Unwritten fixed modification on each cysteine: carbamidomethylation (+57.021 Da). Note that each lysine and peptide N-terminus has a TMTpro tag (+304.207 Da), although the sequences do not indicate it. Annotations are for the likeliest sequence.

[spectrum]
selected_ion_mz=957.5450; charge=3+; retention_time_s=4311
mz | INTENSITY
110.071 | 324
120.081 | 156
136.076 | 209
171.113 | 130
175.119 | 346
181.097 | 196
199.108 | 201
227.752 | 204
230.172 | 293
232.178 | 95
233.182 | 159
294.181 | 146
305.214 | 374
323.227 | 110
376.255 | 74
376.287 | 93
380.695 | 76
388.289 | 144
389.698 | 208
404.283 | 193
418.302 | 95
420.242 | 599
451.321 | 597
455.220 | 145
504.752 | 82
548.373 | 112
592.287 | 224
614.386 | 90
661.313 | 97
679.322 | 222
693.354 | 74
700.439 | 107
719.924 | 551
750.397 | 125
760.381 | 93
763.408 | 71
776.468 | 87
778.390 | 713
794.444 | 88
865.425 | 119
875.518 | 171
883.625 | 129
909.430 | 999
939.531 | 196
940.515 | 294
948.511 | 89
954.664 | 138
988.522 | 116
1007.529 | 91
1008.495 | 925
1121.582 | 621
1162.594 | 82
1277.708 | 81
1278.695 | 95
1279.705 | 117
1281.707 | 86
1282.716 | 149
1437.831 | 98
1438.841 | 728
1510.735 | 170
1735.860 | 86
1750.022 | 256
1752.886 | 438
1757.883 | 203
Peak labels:
- 451.321: y(1)
- 883.625: y(2)
- 954.664: y(3)
- 1438.841: y(7)
- 719.924: y(7)^2+
- 776.468: y(8)^2+
- 1750.022: y(10)
- 875.518: y(10)^2+
- 420.242: b(1)
- 592.287: b(3)
- 679.322: b(4)
- 778.390: b(5)
- 909.430: b(6)
- 1008.495: b(7)
- 1121.582: b(8)
- 661.313: b(4)-H2O
- 760.381: b(5)-H2O
- 750.397: a(5)
- 171.113: int PT-CO
- 181.097: int PT-H2O
- 199.108: int PT
- 988.522: int PEEEAK
- 305.214: cleaved tag
Assignment: DGDSVMVLPTIPEEEAKK
Estimated probability: 90%
Alternatives: none
Molecular formula: C108[13C]21H215N23[15N]6O40S; Monoisotopic mass: 2869.5928 Da; Intensity explained: 58%; Cleavages seen: 12 of 17; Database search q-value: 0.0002; Precursor neutral mass: 2869.613 Da; Order taken from the database: G2-D3, P9-T10, P12-E15

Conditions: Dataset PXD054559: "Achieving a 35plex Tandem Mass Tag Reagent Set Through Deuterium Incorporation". Sample: Homo sapiens. Sample details: material: cells. The digestion used trypsin. The spectra were recorded with HCD fragmentation.